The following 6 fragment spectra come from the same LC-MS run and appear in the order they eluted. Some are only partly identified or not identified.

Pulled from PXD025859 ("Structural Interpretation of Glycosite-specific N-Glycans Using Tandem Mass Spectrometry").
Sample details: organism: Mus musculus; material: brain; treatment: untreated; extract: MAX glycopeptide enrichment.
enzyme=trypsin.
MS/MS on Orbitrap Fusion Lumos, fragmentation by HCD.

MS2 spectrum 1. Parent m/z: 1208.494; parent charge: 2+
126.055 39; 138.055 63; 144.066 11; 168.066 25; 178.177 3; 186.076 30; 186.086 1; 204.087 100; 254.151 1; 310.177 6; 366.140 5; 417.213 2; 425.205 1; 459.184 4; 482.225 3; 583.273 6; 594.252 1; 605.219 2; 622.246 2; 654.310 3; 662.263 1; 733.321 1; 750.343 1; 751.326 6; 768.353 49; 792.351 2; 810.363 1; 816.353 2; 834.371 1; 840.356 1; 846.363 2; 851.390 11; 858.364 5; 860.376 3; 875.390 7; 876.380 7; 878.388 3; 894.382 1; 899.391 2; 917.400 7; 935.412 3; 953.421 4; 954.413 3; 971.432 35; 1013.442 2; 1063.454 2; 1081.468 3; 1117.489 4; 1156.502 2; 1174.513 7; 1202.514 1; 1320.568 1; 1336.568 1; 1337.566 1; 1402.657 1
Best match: N[+1647.6132]ATGDYK - 0.90
Molecular formula: C96H154N14O57 | Bond coverage: 6 of 6 | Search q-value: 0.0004 | Order not fixed by the main ion series: none
What each peak is:
310.177  y2 +YK
425.205  y3 +D
482.225  y4 +G
583.273  y5 +T
654.310  y6 +A
186.086  b2 +NA
459.184  b5 +TGD
622.246  b6 +Y
605.219  b6-17
594.252  a6
138.055  oxonium HexNAc fragment
144.066  oxonium HexNAc fragment
168.066  oxonium HexNAc-2H2O
186.076  oxonium HexNAc-H2O
204.087  oxonium HexNAc
366.140  oxonium HexHexNAc
768.353  Y0
971.432  Y1
1117.489  Y1+Fuc
1174.513  Y2
1320.568  Y2+Fuc
1336.568  Y3
1337.566  Y3 13C

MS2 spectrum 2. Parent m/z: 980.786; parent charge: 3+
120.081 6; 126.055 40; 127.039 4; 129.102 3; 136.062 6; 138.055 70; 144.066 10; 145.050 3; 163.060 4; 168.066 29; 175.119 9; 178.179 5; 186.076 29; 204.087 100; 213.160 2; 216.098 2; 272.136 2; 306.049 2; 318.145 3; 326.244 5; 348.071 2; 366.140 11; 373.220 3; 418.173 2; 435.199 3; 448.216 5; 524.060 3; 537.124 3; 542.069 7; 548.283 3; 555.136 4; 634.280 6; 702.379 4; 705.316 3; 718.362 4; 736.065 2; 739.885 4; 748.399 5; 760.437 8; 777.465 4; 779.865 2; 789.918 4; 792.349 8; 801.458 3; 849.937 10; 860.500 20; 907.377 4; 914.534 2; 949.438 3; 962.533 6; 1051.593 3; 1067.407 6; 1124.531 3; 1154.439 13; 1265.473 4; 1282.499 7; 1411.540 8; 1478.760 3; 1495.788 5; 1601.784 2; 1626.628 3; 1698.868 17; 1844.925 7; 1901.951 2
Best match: ANGTTHLVVTEPTR carrying about 1445 Da of N-glycan of unsettled composition - 0.90
What each peak is:
175.119  y1 +R
373.220  y3 +PT
702.379  y6 +VTE
914.534  y8 +LV
1051.593  y9 +H
138.055  oxonium HexNAc fragment
144.066  oxonium HexNAc fragment
168.066  oxonium HexNAc-2H2O
186.076  oxonium HexNAc-H2O
204.087  oxonium HexNAc
366.140  oxonium HexHexNAc
748.399  Y0(2+)
849.937  Y1(2+)
1495.788  Y0
1698.868  Y1
1844.925  Y1+Fuc
1901.951  Y2
213.160  internal LV

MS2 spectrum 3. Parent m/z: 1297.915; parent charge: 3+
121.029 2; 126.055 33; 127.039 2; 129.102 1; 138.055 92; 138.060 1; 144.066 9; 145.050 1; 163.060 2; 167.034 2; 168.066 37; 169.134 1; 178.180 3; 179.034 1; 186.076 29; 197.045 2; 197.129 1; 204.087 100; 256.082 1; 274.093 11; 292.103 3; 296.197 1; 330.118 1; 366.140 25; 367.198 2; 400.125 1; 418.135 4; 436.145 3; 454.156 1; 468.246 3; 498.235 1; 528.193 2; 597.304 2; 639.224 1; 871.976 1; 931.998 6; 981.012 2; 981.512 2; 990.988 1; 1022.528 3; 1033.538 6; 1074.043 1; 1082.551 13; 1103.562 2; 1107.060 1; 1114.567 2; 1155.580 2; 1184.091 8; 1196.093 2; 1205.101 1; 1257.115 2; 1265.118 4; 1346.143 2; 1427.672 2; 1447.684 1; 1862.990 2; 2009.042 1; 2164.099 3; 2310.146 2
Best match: WDPVVPLRNESTVTGYK plus an N-glycan near 1931 Da; its composition is open - 0.90
What each peak is:
367.198  y3 +GYK
468.246  y4 +T
498.235  b4
597.304  b5 +V
129.102  y1-18
138.055  oxonium HexNAc fragment
144.066  oxonium HexNAc fragment
168.066  oxonium HexNAc-2H2O
186.076  oxonium HexNAc-H2O
204.087  oxonium HexNAc
366.140  oxonium HexHexNAc
528.193  oxonium Hex2HexNAc
981.012  Y0(2+)
1082.551  Y1(2+)
1155.580  Y1+Fuc(2+)
1184.091  Y2(2+)
1257.115  Y2+Fuc(2+)
1265.118  Y3(2+)
1346.143  Y4(2+)
2164.099  Y1
2310.146  Y1+Fuc
169.134  internal PV-28
197.129  internal PV
296.197  internal PVV
981.512  Y0(2+) 13C

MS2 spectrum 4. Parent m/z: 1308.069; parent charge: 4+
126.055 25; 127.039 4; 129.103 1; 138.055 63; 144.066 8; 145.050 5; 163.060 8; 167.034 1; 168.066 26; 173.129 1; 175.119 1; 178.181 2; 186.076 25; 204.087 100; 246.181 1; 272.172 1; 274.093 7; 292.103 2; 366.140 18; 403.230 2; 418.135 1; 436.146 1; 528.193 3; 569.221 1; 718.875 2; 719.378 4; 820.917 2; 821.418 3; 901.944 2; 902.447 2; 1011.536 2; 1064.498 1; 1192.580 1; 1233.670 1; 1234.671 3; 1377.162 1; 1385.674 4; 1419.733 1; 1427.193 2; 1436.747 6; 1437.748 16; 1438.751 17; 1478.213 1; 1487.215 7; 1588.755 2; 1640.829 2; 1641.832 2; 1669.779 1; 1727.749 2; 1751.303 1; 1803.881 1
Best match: no confident match

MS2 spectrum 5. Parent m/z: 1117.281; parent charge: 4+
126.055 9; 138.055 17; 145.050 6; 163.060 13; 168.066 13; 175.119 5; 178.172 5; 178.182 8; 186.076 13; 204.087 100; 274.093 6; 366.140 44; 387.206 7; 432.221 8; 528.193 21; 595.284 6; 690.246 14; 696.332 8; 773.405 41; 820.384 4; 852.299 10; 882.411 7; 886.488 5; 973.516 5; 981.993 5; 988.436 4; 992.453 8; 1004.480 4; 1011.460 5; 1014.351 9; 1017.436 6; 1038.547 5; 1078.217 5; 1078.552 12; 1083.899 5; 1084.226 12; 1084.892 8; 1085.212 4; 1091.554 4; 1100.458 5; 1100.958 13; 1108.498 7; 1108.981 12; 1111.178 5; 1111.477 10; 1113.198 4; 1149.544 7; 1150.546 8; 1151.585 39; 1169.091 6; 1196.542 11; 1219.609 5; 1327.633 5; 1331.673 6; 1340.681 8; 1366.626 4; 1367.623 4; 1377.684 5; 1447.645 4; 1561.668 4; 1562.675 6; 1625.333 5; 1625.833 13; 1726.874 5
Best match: VEFDDKGNVITSYGNPILLNSSIPEDATIK, glycosylated (about 1216 Da of glycan, composition uncertain) - 0.90
What each peak is:
773.405  y7
387.206  y7(2+)
886.488  y8 +I
973.516  y9 +S
820.384  b15(2+)
981.993  b18(2+) +PIL
1038.547  b19(2+) +L
138.055  oxonium HexNAc fragment
168.066  oxonium HexNAc-2H2O
186.076  oxonium HexNAc-H2O
204.087  oxonium HexNAc
366.140  oxonium HexHexNAc
528.193  oxonium Hex2HexNAc
1083.899  Y0(3+)
1151.585  Y1(3+)
1625.333  Y0(2+)
1726.874  Y1(2+)
1084.226  Y0(3+) 13C
1625.833  Y0(2+) 13C

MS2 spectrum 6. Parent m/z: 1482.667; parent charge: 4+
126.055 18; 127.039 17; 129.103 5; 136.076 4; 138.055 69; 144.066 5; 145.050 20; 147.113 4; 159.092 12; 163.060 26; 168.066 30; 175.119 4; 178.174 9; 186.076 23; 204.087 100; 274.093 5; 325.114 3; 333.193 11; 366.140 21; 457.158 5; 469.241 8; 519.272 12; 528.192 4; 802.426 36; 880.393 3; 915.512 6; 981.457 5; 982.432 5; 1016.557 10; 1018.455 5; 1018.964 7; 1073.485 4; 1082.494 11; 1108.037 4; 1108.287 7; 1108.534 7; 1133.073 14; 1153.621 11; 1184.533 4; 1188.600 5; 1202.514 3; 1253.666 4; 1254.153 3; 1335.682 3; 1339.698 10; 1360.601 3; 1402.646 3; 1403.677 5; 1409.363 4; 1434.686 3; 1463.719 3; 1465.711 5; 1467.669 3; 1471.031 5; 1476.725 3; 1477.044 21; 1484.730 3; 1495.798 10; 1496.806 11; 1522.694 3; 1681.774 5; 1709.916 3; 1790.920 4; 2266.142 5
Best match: unidentified